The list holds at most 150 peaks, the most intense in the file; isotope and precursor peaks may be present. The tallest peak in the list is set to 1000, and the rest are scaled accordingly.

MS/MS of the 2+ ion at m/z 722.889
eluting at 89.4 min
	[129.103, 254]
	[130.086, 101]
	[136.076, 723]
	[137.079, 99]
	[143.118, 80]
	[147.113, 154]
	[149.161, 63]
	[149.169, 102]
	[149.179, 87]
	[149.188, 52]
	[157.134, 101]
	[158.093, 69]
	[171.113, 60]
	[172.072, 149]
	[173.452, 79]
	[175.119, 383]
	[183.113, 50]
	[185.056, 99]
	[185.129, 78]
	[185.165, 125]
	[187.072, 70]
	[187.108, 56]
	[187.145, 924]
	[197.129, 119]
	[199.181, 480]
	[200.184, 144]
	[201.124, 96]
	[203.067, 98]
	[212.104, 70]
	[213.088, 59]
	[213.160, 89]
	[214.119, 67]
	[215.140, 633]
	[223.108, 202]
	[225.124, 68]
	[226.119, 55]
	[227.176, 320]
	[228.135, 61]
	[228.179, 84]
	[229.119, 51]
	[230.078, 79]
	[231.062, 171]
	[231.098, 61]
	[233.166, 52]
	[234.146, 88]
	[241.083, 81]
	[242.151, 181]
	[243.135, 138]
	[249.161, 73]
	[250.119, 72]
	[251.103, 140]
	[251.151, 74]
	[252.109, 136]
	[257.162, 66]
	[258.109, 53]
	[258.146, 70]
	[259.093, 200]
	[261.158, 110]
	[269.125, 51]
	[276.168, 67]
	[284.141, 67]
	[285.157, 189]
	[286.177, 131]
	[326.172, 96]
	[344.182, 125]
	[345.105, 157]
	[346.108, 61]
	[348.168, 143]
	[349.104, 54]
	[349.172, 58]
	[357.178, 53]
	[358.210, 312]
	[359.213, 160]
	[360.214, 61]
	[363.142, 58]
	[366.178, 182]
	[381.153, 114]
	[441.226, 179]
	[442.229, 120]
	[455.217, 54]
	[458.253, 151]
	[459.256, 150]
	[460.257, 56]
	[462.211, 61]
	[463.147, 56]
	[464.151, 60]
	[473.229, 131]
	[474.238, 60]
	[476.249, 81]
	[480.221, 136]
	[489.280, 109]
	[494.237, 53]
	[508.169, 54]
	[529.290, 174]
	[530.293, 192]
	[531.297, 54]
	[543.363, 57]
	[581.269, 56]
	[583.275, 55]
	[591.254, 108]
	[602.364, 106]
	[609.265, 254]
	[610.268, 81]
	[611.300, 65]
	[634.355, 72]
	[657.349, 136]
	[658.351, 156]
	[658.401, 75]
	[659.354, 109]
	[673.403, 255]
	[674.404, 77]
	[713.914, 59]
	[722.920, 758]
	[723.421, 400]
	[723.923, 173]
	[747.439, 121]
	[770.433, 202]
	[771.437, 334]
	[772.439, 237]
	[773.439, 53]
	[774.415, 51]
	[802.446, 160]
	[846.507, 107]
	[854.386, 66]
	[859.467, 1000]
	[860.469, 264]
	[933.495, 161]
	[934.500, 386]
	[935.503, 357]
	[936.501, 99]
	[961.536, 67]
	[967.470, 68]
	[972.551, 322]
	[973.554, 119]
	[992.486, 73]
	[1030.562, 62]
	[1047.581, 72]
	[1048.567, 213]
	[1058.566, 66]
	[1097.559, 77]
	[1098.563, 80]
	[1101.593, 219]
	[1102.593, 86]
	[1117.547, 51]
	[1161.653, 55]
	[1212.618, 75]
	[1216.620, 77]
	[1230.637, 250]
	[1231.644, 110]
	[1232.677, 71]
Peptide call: TLEEIGEALNVTR
Reliability: 99%
Also possible: none close
PTMs: none
Cleavages seen: 10 of 12
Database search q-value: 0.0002
Residues whose order the peaks leave open: T1-L2, N10-V11
Assignments: 175.119 y1 +R, 276.168 y2 +T, 489.280 y4 +NV, 602.364 y5 +L, 673.403 y6 +A, 802.446 y7 +E, 859.467 y8 +G, 972.551 y9 +I, 1101.593 y10 +E, 1230.637 y11 +E, 215.140 b2 +TL, 344.182 b3 +E, 473.229 b4 +E, 158.093 y1-NH3, 358.210 y3-NH3, 1212.618 y11-H2O, 197.129 b2-H2O, 326.172 b3-H2O, 455.217 b4-H2O, 187.145 a2, 258.109 internal GEA, 359.213 y3-NH3 isotope, 360.214 y3-NH3 2nd isotope, 674.404 y6 isotope, 860.469 y8 isotope, 973.554 y9 isotope, 1102.593 y10 isotope, 1231.644 y11 isotope

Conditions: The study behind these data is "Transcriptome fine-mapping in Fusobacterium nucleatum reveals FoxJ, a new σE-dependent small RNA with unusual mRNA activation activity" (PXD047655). The sample derives from Fusobacterium nucleatum subsp. nucleatum ATCC 23726. Recorded for this sample: strain: ATCC 23726; material: cells; genome: NZ_CP028109.1. Digestion protease: trypsin. Spectra from Orbitrap Fusion, fragmentation method HCD.